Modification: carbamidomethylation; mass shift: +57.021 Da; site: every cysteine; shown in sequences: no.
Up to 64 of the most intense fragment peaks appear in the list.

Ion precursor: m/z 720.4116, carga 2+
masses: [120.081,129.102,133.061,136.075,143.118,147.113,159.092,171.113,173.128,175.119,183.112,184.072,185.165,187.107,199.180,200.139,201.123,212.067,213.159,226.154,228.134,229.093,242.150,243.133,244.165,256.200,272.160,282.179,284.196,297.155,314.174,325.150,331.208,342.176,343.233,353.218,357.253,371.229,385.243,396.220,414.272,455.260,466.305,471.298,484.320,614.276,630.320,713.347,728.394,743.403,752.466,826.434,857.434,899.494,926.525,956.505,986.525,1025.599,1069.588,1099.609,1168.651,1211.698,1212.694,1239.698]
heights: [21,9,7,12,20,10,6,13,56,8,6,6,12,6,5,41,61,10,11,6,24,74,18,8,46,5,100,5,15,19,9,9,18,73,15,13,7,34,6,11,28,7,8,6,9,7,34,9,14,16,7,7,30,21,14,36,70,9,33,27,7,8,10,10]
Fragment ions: 147.113 (y1+ +K), 244.165 (y2+ +P), 357.253 (y3+ +L), 471.298 (y4+ +N), 728.394 (y6+ +EQ), 857.434 (y7+ +E), 956.505 (y8+ +V), 1069.588 (y9+ +L), 1168.651 (y10+ +V), 1239.698 (y11+ +A), 201.123 (b2+ +SI), 272.160 (b3+ +A), 371.229 (b4+ +V), 129.102 (y1-H2O+), 226.154 (y2-H2O+), 183.112 (b2-H2O+), 353.218 (b4-H2O+), 466.305 (b5-H2O+), 173.128 (a2+), 343.233 (a4+), 284.196 (internal-IAV)
Proposed peptide: SIAVLVEEQNLPK, probability 99%
Modified residues: none | Molecular formula: C64H110N16O21 | Explained intensity: 41% | Organism: Arabidopsis thaliana | Order not shown by the fragments: S1-I2, E8-Q9
Likely co-fragmented peptide: NNLISGVIPSDVGR (2+, m/z 720.90): 175.119 (y1+), 229.093 (b2+), 331.208 (y3+), 342.176 (b3+), 455.260 (b4+), 630.320 (y6+), 743.403 (y7+), 899.494 (y9+), 986.525 (y10+), 1099.609 (y11+), 1212.694 (y12+)

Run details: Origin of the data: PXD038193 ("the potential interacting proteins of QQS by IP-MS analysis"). Sample species: Arabidopsis thaliana. Conditions of this sample: material: anthers; time: flower stage 12-15; genotype: wild type; extract: anti-FLAG immunoprecipitation. The proteins were cleaved with trypsin. Instrument = LTQ; fragmentation = HCD.